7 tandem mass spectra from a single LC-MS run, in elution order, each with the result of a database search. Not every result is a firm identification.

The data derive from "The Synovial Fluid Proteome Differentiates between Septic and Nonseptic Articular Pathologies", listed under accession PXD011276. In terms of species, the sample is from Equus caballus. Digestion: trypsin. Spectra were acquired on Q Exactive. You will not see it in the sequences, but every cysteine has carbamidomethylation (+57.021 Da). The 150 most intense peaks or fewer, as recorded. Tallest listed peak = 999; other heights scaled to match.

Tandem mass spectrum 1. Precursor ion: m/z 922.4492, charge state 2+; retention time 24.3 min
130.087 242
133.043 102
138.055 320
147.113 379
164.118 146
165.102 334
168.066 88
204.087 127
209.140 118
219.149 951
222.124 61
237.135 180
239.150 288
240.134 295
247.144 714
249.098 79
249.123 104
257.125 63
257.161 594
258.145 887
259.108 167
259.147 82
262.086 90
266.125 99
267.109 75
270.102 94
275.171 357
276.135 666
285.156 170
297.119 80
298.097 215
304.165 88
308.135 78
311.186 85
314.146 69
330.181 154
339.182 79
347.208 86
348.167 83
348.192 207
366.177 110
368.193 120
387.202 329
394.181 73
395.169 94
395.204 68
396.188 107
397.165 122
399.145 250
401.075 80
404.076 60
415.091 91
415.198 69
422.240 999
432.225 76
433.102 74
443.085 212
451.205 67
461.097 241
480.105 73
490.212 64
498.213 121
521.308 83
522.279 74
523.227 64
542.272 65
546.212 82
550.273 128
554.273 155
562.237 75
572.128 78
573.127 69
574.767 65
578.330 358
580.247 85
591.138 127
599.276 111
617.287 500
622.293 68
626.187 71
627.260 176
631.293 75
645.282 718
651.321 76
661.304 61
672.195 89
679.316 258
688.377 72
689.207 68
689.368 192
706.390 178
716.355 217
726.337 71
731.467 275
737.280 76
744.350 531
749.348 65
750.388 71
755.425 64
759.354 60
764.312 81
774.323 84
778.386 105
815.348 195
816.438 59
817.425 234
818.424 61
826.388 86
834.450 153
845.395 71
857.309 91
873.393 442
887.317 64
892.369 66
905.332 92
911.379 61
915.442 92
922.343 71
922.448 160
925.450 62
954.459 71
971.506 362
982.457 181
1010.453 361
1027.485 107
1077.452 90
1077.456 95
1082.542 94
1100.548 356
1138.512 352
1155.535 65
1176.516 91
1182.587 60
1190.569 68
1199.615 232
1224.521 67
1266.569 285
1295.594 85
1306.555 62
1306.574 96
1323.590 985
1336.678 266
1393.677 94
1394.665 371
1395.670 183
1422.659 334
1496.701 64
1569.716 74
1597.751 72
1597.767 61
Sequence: VFTCHVEHQQGVFQK
Match probability: 0.99
From protein: Ig mu chain C region (IGHM, A0A3Q2H908)
Protein's organism: Equus caballus
Observed mass: 1842.884 Da
Order not shown by the fragments: V1-F2
Identified fragments: 130.087 (y1-NH3), 133.043 (imm(C(cam))), 147.113 (y1), 209.140 (internal HV-CO), 219.149 (a2), 237.135 (internal HV), 247.144 (b2), 249.098 (internal EH-H2O), 249.123 (internal FT), 257.125 (internal QQ), 257.161 (y2-H2O), 258.145 (y2-NH3), 259.147 (y2-NH3+i), 262.086 (internal TC), 266.125 (internal HQ), 267.109 (internal EH), 270.102 (internal CH-CO), 275.171 (y2), 276.135 (internal FQ), 285.156 (internal QGV), 298.097 (internal CH), 304.165 (internal GVF), 314.146 (internal QQG), 330.181 (b3-H2O), 348.167 (internal HVE-H2O), 348.192 (b3), 366.177 (internal HVE), 394.181 (internal HQQ), 395.169 (internal EHQ), 397.165 (internal CHV), 399.145 (internal TCH), 422.240 (y3), 432.225 (internal QGVF), 451.205 (internal HQQG), 490.212 (b4-H2O), 498.213 (internal TCHV), 521.308 (y4), 523.227 (internal EHQQ), 546.212 (internal FTCH), 578.330 (y5), 617.287 (a5), 645.282 (b5), 689.368 (y6-NH3), 706.390 (y6), 716.355 (a6), 726.337 (b6-H2O), 744.350 (b6), 817.425 (y7-NH3), 818.424 (y7-NH3+i), 834.450 (y7), 845.395 (a7), 873.393 (b7), 922.448 (prec²⁺), 971.506 (y8), 982.457 (a8), 1010.453 (b8), 1082.542 (y9-H2O), 1100.548 (y9), 1138.512 (b9), 1182.587 (y10-NH3), 1199.615 (y10), 1266.569 (b10), 1295.594 (a11), 1306.574 (b11-NH3), 1323.590 (b11), 1336.678 (y11), 1394.665 (a12), 1395.670 (a12+i), 1422.659 (b12), 1496.701 (y12), 1569.716 (b13), 1597.751 (y13)

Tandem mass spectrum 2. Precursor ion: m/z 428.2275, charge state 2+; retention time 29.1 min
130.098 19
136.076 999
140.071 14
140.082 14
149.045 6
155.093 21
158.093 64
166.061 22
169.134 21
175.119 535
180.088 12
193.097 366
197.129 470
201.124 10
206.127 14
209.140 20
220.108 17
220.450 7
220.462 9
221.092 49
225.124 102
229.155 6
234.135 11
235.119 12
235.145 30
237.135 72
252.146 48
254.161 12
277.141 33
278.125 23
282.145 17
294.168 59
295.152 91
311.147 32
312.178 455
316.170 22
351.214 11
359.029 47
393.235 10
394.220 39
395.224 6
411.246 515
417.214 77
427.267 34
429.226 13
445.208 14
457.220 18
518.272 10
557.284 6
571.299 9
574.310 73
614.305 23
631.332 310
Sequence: [Gln->pyro-Glu]-QIGYVHR
Match probability: 0.99
Observed mass: 854.440 Da
Order not shown by the fragments: Q1-I2
Identified fragments: 136.076 (imm(Y)), 158.093 (y1-NH3), 175.119 (y1), 193.097 (internal GY-CO), 197.129 (a2), 209.140 (internal VH-CO), 221.092 (internal GY), 225.124 (b2), 237.135 (internal VH), 282.145 (b3), 294.168 (y2-H2O), 295.152 (y2-NH3), 312.178 (y2), 316.170 (y5²⁺), 393.235 (y3-H2O), 394.220 (y3-NH3), 395.224 (y3-NH3+i), 411.246 (y3), 417.214 (a4), 445.208 (b4), 457.220 (internal GYVH), 557.284 (y4-NH3), 574.310 (y4), 614.305 (y5-NH3), 631.332 (y5)

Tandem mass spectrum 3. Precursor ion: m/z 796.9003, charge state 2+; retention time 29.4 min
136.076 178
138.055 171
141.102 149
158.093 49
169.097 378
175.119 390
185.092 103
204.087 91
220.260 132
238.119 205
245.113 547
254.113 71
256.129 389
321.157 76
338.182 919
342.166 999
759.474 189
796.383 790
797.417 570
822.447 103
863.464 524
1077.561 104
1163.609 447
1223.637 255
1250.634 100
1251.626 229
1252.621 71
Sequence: SSPASPAASREPLPPE
Match probability: 0.90
From protein: Phosphatidylcholine-sterol acyltransferase (LCAT, F6ZJP9)
Protein's organism: Equus caballus
Observed mass: 1591.786 Da
Order not shown by the fragments: S1-A4, P6-L13, P15-E16
Identified fragments: 238.119 (internal SPA-H2O), 245.113 (y2), 254.113 (b3-H2O), 256.129 (internal SPA), 342.166 (y3), 1163.609 (y11), 1223.637 (a13), 1250.634 (y12), 1251.626 (b13), 1252.621 (b13+i)

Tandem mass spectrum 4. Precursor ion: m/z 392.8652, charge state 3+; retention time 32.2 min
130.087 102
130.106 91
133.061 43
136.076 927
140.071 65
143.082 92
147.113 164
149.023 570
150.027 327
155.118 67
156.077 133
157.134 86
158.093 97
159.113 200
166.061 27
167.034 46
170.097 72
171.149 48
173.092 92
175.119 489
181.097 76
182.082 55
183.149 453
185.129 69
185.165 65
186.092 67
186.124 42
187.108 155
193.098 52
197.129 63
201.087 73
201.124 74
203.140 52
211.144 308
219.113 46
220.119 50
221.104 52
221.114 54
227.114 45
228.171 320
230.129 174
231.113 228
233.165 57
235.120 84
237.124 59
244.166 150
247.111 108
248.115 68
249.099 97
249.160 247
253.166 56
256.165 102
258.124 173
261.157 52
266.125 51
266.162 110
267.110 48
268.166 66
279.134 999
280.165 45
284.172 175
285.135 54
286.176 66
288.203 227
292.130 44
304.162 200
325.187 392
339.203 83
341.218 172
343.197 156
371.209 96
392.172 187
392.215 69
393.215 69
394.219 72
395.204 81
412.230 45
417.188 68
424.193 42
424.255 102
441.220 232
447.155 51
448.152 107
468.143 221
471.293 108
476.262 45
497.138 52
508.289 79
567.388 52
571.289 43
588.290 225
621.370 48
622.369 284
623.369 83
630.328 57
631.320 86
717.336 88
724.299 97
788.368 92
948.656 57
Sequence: QFLAEFHER
Match probability: 0.90
From protein: HtrA serine peptidase 4 (HTRA4, F6QQ32)
Protein's organism: Equus caballus
Observed mass: 1175.574 Da
Order not shown by the fragments: Q1-L3
Identified fragments: 158.093 (y1-NH3), 175.119 (y1), 221.114 (y3²⁺), 258.124 (b2-H2O), 304.162 (y2), 371.209 (b3-H2O), 424.193 (y3-NH3), 441.220 (y3), 571.289 (b5-H2O), 588.290 (y4), 717.336 (y5), 788.368 (y6)

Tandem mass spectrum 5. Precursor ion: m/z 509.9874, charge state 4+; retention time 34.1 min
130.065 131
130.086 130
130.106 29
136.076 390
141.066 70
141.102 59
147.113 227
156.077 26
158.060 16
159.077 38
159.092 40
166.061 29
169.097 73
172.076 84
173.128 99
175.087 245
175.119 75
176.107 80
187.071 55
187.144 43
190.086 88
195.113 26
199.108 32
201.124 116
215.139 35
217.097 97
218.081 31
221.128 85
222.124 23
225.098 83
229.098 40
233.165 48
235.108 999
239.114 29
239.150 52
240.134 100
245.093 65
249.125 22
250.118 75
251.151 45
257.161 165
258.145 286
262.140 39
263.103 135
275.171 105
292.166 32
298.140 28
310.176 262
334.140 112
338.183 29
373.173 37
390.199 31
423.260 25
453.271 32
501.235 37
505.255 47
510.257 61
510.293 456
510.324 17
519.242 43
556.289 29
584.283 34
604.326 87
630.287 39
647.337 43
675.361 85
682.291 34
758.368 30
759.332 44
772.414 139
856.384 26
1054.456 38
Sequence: DFADFIHSSNQQKEDQK
Match probability: 0.90
From protein: Alpha-2-macroglobulin (A2M, F6QAD8)
Protein's organism: Equus caballus
Observed mass: 2035.920 Da
Order not shown by the fragments: D1-F2, D4-Q12
Identified fragments: 130.086 (y1-NH3), 147.113 (y1), 235.108 (a2), 245.093 (b2-H2O), 257.161 (y2-H2O), 258.145 (y2-NH3), 263.103 (b2), 275.171 (y2), 334.140 (b3), 338.183 (internal IHS), 373.173 (y3-NH3), 390.199 (y3), 501.235 (y4-H2O), 519.242 (y4), 647.337 (y5), 758.368 (y6-NH3)

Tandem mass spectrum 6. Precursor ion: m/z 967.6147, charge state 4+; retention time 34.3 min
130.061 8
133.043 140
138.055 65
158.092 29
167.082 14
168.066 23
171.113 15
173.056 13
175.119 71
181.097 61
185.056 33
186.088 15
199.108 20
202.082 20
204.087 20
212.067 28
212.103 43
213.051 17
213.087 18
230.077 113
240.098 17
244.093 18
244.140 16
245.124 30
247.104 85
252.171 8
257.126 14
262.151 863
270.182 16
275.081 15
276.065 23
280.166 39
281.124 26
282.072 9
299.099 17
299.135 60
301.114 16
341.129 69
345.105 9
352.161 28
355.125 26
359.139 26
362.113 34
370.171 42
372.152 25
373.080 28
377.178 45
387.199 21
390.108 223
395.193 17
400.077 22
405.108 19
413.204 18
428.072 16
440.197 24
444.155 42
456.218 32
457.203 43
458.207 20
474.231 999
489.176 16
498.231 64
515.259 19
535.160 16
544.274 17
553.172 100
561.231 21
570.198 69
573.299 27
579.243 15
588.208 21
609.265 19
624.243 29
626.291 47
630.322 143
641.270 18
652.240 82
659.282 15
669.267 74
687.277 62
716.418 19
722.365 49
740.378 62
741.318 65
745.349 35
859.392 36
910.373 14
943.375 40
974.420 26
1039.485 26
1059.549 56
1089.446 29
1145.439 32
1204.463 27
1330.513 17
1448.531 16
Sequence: DNCPTVPNSAQQDSDSDGQGDACDEDDDNDGVPDSR
Match probability: 0.90
From protein: Cartilage oligomeric matrix protein (COMP, F6U3D3)
Protein's organism: Equus caballus
Observed mass: 3866.430 Da
Order not shown by the fragments: D1-N2, P4-T5, P7-C23, D24-E25
Identified fragments: 133.043 (imm(C(cam))), 158.092 (y1-NH3), 171.113 (internal PT-CO), 173.056 (internal DG), 175.119 (y1), 181.097 (internal PT-H2O), 186.088 (internal GQ), 199.108 (internal PT), 202.082 (a2), 212.067 (b2-H2O), 212.103 (internal PN), 213.051 (b2-NH3), 213.087 (internal PD), 230.077 (b2), 244.093 (internal QD), 244.140 (y2-H2O), 245.124 (y2-NH3), 257.126 (internal QQ), 262.151 (y2), 275.081 (internal NC), 276.065 (internal CD), 281.124 (internal PNS-H2O), 299.135 (internal PNS), 301.114 (internal DGQ), 341.129 (internal CPT-H2O), 345.105 (internal DDN), 359.139 (internal CPT), 362.113 (a3), 370.171 (internal PNSA), 372.152 (internal QQD), 373.080 (b3-NH3), 377.178 (y3), 390.108 (b3), 405.108 (internal CDE), 456.218 (y4-H2O), 457.203 (y4-NH3), 458.207 (internal CPTV), 474.231 (y4), 498.231 (internal PNSAQ), 570.198 (b5-H2O), 573.299 (y5), 588.208 (b5), 626.291 (internal PNSAQQ), 630.322 (y6), 659.282 (a6), 669.267 (b6-H2O), 687.277 (b6), 745.349 (y7), 859.392 (y8), 974.420 (y9), 1089.446 (y10), 1204.463 (y11), 1448.531 (y13)

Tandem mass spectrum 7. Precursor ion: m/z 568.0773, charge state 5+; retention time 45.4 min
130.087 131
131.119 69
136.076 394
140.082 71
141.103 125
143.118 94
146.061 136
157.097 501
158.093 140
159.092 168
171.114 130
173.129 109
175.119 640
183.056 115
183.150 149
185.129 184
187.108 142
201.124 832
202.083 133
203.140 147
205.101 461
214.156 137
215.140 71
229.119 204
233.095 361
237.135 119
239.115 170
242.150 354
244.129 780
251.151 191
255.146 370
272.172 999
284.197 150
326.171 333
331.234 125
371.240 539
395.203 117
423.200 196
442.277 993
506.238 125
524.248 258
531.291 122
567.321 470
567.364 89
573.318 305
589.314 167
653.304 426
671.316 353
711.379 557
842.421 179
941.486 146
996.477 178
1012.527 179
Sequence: GDIHTFPLDLSNSAHHSLSSM[Oxidation]MAVPR
Match probability: 0.60
Other candidates: GDIHTFPLDLSNSAHHSLSSMM[Oxidation]AVPR 0.25
The fragments leave the site open.
From protein: Immunoglobulin heavy constant mu (IGHM, H9GZQ9)
Protein's organism: Equus caballus
Observed mass: 2835.350 Da
Identified fragments, taking the likeliest candidate: 158.093 (y1-NH3), 175.119 (y1), 255.146 (y2-NH3), 272.172 (y2), 326.171 (internal PLD), 371.240 (y3), 395.203 (a4), 423.200 (b4), 442.277 (y4), 506.238 (b5-H2O), 524.248 (b5), 573.318 (y5), 653.304 (b6-H2O), 671.316 (b6), 996.477 (b9)